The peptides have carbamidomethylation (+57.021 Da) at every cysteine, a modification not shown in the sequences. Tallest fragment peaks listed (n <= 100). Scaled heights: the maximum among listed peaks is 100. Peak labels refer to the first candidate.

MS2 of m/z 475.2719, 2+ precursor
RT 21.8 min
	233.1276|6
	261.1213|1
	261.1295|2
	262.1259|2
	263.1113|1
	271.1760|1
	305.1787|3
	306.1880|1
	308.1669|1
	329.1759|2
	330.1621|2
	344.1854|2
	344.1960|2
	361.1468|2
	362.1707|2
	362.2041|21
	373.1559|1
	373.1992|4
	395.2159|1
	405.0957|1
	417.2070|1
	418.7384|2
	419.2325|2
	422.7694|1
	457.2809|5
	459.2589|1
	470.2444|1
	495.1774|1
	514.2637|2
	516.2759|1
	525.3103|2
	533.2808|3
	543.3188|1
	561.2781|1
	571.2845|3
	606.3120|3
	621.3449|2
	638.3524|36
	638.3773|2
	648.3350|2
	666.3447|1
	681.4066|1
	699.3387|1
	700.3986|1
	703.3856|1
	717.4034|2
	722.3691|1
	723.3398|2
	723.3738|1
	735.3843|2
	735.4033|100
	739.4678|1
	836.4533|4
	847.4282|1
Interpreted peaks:
m/z 305.1787: y_3
m/z 362.2041: y_4
m/z 638.3524: y_6
m/z 735.4033: y_7
m/z 836.4533: y_8
m/z 344.1960: y_4-18
m/z 457.2809: y_5-18
m/z 233.1276: int PY-28
m/z 261.1213: int PY
m/z 362.1707: int TPY
Assignment: ITPYIGTGK
Chance of being right: 99%
Modifications: none
Calculated monoisotopic mass: 948.5280 Da
Share of listed intensity explained: 71%
Taxon: Brucella abortus
Residues the ladder does not order: Y4-I5, T7-K9

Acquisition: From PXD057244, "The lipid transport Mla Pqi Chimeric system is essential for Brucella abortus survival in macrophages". The biological source of the sample is Brucella abortus. Recorded for this sample: material: cell lysate; extract: Strep-tag affinity pull-down of MpcA (MagStrep XT beads). Digestion: trypsin. Instrument of acquisition: timsTOF Pro.